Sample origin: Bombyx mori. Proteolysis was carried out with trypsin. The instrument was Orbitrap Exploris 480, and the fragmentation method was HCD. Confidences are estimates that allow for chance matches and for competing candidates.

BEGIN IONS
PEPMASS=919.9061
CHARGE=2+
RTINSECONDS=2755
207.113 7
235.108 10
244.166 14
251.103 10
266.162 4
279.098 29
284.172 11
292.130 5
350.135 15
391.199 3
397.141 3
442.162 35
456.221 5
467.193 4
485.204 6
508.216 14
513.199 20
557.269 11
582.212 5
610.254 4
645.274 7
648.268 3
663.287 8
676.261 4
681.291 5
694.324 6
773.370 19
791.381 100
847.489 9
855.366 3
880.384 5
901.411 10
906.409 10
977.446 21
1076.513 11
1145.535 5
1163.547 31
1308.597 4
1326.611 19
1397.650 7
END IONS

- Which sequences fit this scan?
  1) YDYAYSVADPHTGDHK - 99%

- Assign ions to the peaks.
  y2+ +HK at 284.17, y4+ +GD at 456.22, y5+ +T at 557.27, y6+ +H at 694.32, y7+ +P at 791.38, y8+ +D at 906.41, y9+ +A at 977.45, y10+ +V at 1076.51, y11+ +S at 1163.55, y12+ +Y at 1326.61, y13+ +A at 1397.65, b2+ +YD at 279.10, b3+ +Y at 442.16, b4+ +A at 513.20, b5+ +Y at 676.26, y2-H2O+ at 266.16, y7-H2O+ at 773.37, y11-H2O+ at 1145.54, y12-H2O+ at 1308.60, a2+ at 251.10, a4+ at 485.20, a5+ at 648.27, internal YA-CO at 207.11, internal YA at 235.11, internal DYA at 350.14, internal PHTGD at 508.22, internal PHTGDH at 645.27

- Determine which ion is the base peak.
  That's y7+ at m/z 791.381, in other words the last 7 residues (PHTGDHK), charge 1+.

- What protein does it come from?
  Putative cuticle protein (BmorCPR83, C0H6S5), residues 94 to 109.

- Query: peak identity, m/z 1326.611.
  The signal at m/z 1326.611 corresponds to y12+, namely the last 12 residues (YSVADPHTGDHK), charge 1+.